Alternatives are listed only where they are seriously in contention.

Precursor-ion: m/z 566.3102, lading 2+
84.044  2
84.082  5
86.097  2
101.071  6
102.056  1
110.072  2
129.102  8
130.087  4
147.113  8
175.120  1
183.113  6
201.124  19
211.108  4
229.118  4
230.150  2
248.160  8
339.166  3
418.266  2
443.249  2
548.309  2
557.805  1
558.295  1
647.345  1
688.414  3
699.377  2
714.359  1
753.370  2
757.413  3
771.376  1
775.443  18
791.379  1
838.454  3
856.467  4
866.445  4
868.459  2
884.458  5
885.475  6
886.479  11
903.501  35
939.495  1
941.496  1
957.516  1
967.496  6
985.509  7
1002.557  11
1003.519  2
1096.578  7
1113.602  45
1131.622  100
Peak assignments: y1 (147.113), y2 (248.160), y4 (418.266), y6 (688.414), y7 (775.443), y8 (903.501), b2 (229.118), b6 (714.359), b7 (771.376), b8 (884.458), b9 (985.509), y1-18 (129.102), y1-17 (130.087), y2-18 (230.150), y8-17 (886.479), y8-18(2+) (443.249), b2-18 (211.108), b3-18 (339.166), b7-18 (753.370), b8-18 (866.445), b9-18 (967.496), a1 (102.056), a2 (201.124), a8 (856.467), a9 (957.516), imm E-18 (84.044), imm K-17 (84.082), imm L/I (86.097), imm Q (101.071)
Rank 1: EVQSNRGLTK
Confidence: almost certain, 99%
Modified residues: none
Calculated monoisotopic mass: 1130.6044 Da
Error: +1.3 ppm
Matched intensity: 47%
Cleavages seen: 7 of 9
Neutral mass: 1130.606 Da

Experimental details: Derived from Homo sapiens. Sample details: extract: MHC class I immunoprecipitated peptides. Which protease was used? None; the peptides were measured undigested. Instrument of acquisition: orbitrap.